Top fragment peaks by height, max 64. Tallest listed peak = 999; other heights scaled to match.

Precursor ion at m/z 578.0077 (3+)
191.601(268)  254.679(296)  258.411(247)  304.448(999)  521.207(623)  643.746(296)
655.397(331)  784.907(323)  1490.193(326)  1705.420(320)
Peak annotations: no assignments
Candidate peptides: {"VLLVRGGGREVITIYS": "low, 60%"}

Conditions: This one is from Homo sapiens. Experimental condition: material: cells; extract: streptavidin pull-down of biotinylated proteins. The protease here was trypsin. These spectra were measured on Q Exactive HF. Charge deconvolution was applied to those fragments whose charge was readable.